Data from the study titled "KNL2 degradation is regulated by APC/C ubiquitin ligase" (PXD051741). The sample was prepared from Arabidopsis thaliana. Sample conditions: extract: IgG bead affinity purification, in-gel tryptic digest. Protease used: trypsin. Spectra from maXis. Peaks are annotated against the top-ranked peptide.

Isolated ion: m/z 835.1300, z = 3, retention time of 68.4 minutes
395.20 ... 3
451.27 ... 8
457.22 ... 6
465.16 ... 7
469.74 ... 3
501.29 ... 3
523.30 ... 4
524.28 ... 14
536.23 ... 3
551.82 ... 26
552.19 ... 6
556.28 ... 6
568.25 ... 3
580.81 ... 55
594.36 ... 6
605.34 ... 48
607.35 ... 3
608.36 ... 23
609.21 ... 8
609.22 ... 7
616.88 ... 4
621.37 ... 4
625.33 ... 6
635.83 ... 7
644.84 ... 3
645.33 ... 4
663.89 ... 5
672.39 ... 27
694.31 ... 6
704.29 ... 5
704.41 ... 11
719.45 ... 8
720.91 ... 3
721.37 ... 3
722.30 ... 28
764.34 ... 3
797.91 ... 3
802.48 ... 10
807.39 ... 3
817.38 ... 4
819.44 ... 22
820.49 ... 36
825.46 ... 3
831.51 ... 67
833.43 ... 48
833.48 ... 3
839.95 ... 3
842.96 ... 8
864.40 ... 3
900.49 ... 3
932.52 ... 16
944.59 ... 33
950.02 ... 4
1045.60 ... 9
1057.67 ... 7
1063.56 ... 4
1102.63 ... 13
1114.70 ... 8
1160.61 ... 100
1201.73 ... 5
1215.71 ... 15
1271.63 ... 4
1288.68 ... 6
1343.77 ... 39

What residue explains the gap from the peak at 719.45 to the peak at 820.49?
It works out to 101.04, which fits threonine (T) (residue mass 101.05).

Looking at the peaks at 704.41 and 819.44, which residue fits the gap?
Spacing 115.03 -> aspartate (D), residue mass 115.03.

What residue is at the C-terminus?
Arginine, i.e. R.

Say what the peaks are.
395.20 = y_3 +YGR; 605.34 = y_5 +PI; 704.41 = y_6 +V; 819.44 = y_7 +D; 932.52 = y_8 +L; 1063.56 = y_9 +M; 1160.61 = y_10 +P; 580.81 = y_10++; 1288.68 = y_11 +Q; 644.84 = y_11++; 719.45 = b_6; 820.49 = b_7 +T; 1045.60 = b_9 +PQ; 523.30 = b_9++; 1102.63 = b_10 +G; 551.82 = b_10++; 1215.71 = b_11 +L; 608.36 = b_11++; 1343.77 = b_12 +Q; 672.39 = b_12++; 720.91 = b_13++ +P; 900.49 = b_16++ +MLD; 950.02 = b_17++ +V; 635.83 = y_11-H2O++; 802.48 = b_7-H2O; 524.28 = internal-PQGLQ; 556.28 = internal-PMLDV

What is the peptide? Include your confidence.
IEIHLLTPQGLQPMLDVPIYGR
Match confidence: 99%

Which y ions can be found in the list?
y3, y5, y6, y7, y8, y9, y10 and y11.

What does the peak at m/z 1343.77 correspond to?
The ion observed at m/z 1343.77 is b_12. It represents the first 12 residues (IEIHLLTPQGLQ), charge 1+.

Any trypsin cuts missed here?
None were missed.